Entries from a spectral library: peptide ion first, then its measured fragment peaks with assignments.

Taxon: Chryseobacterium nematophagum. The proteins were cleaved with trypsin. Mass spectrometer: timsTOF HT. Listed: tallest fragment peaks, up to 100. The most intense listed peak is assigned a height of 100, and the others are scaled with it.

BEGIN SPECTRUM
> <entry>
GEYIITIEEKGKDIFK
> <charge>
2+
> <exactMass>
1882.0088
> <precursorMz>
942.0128
| m/e | intensity | annotation |
| ----- | ----- | ----- |
| 282.114 | 2 |  |
| 298.398 | 2 |  |
| 350.132 | 3 | b3 |
| 415.172 | 3 |  |
| 418.225 | 5 |  |
| 423.184 | 5 |  |
| 444.215 | 3 |  |
| 448.179 | 4 |  |
| 463.211 | 4 | b4 |
| 465.063 | 2 |  |
| 546.258 | 4 |  |
| 547.253 | 5 |  |
| 549.240 | 6 |  |
| 576.307 | 3 | b5 |
| 576.320 | 4 |  |
| 592.261 | 3 |  |
| 643.345 | 3 |  |
| 654.357 | 3 | y11++ |
| 654.866 | 8 |  |
| 687.338 | 4 |  |
| 711.413 | 6 |  |
| 711.903 | 4 |  |
| 724.290 | 5 |  |
| 731.668 | 2 |  |
| 742.310 | 3 |  |
| 787.431 | 3 |  |
| 790.448 | 3 | b7 |
| 800.427 | 5 |  |
| 835.508 | 5 | y7 |
| 848.989 | 7 | y14++ |
| 870.411 | 4 |  |
| 894.399 | 5 |  |
| 913.993 | 3 |  |
| 923.945 | 4 |  |
| 933.013 | 4 | parent-H2O++ |
| 945.083 | 3 |  |
| 964.549 | 10 | y8 |
| 969.472 | 3 |  |
| 1014.529 | 4 |  |
| 1044.195 | 2 |  |
| 1048.525 | 3 | b9 |
| 1077.500 | 3 |  |
| 1093.607 | 3 | y9 |
| 1094.587 | 4 |  |
| 1127.598 | 3 |  |
| 1136.417 | 2 |  |
| 1161.600 | 3 |  |
| 1197.459 | 2 |  |
| 1206.678 | 4 | y10 |
| 1241.631 | 3 |  |
| 1261.365 | 2 |  |
| 1292.715 | 4 |  |
| 1307.673 | 3 |  |
| 1308.726 | 7 |  |
| 1361.742 | 4 | b12 |
| 1517.210 | 2 |  |
| 1883.014 | 100 | parent |
END SPECTRUM
Probability: 99%